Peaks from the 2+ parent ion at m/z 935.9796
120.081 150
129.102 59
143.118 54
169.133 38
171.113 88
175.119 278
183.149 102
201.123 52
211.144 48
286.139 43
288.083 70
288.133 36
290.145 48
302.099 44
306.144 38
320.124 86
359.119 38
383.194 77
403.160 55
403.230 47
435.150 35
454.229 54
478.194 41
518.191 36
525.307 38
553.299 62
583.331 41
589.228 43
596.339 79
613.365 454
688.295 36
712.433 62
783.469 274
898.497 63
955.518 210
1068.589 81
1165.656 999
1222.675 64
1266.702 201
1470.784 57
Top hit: VADDGFTPLGDAVPILDR
Estimated confidence: near certain
Not ruled out: n/a
Modified residues: none
Chemical formula: C83H131N21O28
Intensity explained: 88%
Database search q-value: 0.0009
Source protein: Endo-arabinase, putative (AFUA_2G14750, Q4X046)
Position in protein: 201-218
Peak identities: 120.081 imm(F), 143.118 a2, 171.113 b2, 175.119 y1, 183.149 int(PL-CO), 211.144 int(PL), 286.139 b3, 288.083 int(DDG), 288.133 int(GFT-H2O), 290.145 y2, 302.099 int(ADD), 306.144 int(GFT), 320.124 int(DGF), 359.119 int(ADDG), 383.194 int(PLGD), 403.230 y3, 435.150 int(DDGF), 454.229 int(PLGDA), 553.299 int(PLGDAV), 583.331 y11^2+, 596.339 y5-NH3, 613.365 y5, 688.295 b7-H2O, 712.433 y6, 783.469 y7, 898.497 y8, 955.518 y9, 1165.656 y11, 1266.702 y12, 1470.784 y14

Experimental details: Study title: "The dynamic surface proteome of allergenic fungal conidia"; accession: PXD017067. Sample details: strain: CEA10; material: resting conidia. Enzyme: trypsin. Instrument = Q Exactive.